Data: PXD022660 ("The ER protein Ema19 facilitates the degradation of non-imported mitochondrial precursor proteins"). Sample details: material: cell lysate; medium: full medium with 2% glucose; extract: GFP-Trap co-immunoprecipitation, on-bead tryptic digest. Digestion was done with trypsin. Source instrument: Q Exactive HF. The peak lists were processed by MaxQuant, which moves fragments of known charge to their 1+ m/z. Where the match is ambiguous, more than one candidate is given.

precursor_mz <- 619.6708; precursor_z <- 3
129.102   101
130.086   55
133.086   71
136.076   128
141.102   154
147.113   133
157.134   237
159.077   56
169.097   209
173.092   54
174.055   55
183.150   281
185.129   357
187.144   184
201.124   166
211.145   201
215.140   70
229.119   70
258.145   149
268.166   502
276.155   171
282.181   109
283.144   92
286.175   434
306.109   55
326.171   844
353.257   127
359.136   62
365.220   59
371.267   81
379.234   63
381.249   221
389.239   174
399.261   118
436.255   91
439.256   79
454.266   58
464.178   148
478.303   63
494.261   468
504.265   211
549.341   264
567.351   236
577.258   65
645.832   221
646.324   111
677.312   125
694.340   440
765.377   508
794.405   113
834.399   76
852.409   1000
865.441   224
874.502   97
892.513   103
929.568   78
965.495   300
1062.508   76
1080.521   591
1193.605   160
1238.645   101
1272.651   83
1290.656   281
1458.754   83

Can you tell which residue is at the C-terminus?
Lysine, written K.

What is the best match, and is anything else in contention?
LATLPAPLDLSAW[Trp->Kynurenin]DIEK (confidence 0.90)

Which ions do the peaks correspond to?
852.409 = y7, 326.171 = internal-PLD, 1080.521 = y9, 765.377 = y6, 268.166 = b3-H2O, 494.261 = internal-PAPLD, 694.340 = y5, 286.175 = b3, 185.129 = b2, 965.495 = y8, 1290.656 = y11, 183.150 = internal-LP-CO, 549.341 = b6-H2O, 157.134 = a2, 567.351 = b6, 381.249 = b4-H2O, 645.832 = y11²⁺, 504.265 = y4, 169.097 = internal-PA, 211.145 = internal-LP, 187.144 = internal-TL-CO, 389.239 = y3, 276.155 = y2, 201.124 = internal-LS, 1193.605 = y10, 141.102 = internal-PA-CO, 258.145 = y2-H2O, 464.178 = internal-SAW[Trp->Kynurenin]D, 147.113 = y1, 677.312 = y5-NH3, 399.261 = b4, 282.181 = internal-LPA, 892.513 = b9, 129.102 = y1-H2O, 874.502 = b9-H2O, 1458.754 = y13, 1272.651 = y11-H2O, 371.267 = a4, 439.256 = internal-PLDL, 1062.508 = y9-H2O, 834.399 = y7-H2O, 215.140 = internal-TL, 229.119 = internal-LD, 379.234 = internal-LPAP, 478.303 = b5-H2O, 159.077 = internal-SA, 306.109 = internal-W[Trp->Kynurenin]D, 130.086 = y1-NH3, 173.092 = internal-AT

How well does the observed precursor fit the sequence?
Computed m/z 619.6717, giving -1.4 ppm error.

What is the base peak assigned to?
You are looking at y7 at m/z 852.409, which corresponds to the last 7 residues (SAWDIEK), charge 1+.